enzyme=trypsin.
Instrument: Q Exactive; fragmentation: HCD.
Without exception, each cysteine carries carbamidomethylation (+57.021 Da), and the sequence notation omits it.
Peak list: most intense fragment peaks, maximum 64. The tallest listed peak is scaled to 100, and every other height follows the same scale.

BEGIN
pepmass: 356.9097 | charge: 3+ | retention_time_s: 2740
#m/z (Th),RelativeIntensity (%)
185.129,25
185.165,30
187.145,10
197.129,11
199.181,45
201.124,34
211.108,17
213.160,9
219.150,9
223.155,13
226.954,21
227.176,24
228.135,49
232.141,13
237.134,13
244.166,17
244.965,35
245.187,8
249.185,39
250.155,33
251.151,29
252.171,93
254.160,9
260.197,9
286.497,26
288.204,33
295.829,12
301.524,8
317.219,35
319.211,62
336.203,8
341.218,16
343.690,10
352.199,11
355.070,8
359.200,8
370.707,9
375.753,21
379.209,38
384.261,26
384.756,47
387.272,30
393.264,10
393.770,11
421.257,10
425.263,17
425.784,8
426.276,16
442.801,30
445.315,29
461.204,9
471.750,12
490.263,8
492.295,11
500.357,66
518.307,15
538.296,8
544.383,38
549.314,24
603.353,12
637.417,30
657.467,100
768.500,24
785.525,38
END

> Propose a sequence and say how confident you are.
- ALVQIVKGLK	99%

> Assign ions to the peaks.
ion	m/z
b_2	185.129
y_2	260.197
y_3	317.219
int. LVQ	341.218
y_7-17(2+)	384.756
y_7(2+)	393.264
y_8(2+)	442.801
y_4	445.315
y_5	544.383
y_6	657.467
y_7-17	768.500
y_7	785.525

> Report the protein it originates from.
Cystatin-F (CST7, O76096), residues 78 to 87.

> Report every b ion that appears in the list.
b2.

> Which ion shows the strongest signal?
m/z 657.467 represents y_6, namely the last 6 residues (IVKGLK), charge 1+.